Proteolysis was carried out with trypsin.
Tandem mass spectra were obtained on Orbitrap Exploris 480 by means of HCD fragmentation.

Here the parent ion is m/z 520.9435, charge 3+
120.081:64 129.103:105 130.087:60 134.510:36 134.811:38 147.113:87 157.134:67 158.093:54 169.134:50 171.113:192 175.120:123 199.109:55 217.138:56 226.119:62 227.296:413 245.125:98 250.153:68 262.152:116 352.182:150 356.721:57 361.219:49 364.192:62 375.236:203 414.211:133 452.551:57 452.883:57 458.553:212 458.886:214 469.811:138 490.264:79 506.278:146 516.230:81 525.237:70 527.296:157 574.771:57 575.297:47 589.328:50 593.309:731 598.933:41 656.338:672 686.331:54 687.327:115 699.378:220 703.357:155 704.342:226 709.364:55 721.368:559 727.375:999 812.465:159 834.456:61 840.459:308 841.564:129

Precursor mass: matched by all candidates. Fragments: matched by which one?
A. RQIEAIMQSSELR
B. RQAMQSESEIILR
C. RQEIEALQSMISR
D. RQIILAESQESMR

The answer is RQEIEALQSMISR, option C. Totals of matched b and y ions: 2 for A, 1 for B, 13 for C and 1 for D.

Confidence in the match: 0.99
Peak assignments:
* 158.093 = y1-NH3
* 175.120 = y1
* 245.125 = y2-NH3
* 262.152 = y2
* 352.182 = y6-H2O++
* 364.192 = b6++
* 375.236 = y3
* 414.211 = b3
* 506.278 = y4
* 527.296 = b4
* 575.297 = y5-H2O
* 593.309 = y5
* 656.338 = b5
* 699.378 = a6
* 703.357 = y6-H2O
* 704.342 = y6-NH3
* 709.364 = b6-H2O
* 721.368 = y6
* 727.375 = b6
* 812.465 = a7
* 834.456 = y7
* 840.459 = b7